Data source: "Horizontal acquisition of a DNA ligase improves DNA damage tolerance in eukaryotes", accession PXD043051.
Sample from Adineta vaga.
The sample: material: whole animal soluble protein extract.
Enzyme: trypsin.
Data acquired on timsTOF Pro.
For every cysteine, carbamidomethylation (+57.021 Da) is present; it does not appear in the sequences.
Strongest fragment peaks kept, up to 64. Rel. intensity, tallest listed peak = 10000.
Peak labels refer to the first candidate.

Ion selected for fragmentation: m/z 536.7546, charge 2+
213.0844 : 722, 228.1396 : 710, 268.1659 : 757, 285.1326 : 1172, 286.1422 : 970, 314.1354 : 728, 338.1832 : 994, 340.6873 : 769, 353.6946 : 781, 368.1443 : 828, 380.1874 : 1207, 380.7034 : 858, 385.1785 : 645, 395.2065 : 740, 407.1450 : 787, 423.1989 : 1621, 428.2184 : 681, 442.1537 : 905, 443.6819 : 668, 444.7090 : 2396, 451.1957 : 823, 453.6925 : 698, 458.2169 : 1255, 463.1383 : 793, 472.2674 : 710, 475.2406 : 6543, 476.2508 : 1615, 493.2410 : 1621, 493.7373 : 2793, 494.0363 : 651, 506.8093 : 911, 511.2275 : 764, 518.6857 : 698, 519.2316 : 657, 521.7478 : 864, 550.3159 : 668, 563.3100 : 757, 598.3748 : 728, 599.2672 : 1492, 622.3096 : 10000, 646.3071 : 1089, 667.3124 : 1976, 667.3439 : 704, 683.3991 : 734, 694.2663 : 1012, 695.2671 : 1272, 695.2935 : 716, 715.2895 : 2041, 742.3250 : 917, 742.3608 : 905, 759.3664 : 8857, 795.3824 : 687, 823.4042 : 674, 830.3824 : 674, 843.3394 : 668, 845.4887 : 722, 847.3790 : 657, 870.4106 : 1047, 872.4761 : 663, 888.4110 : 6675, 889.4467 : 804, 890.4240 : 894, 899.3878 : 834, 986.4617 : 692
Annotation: 285.13 internal HF, 286.14 a3, 314.14 b3, 338.18 y2, 380.19 y5++, 423.20 a4, 444.71 y6++, 451.20 b4, 458.22 y3-NH3, 475.24 y3, 493.24 y7++, 511.23 internal PEHF, 622.31 y4, 759.37 y5, 870.41 y6-H2O, 888.41 y6
Rank 1: SPEHFHYR (prob. 99%)
Mods: none | Calculated mass: 1071.4886 Da | Precursor mass error: +5.6 ppm | Bonds covered: 6 of 7 | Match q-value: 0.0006 | Stretches of unproven order: Y7-R8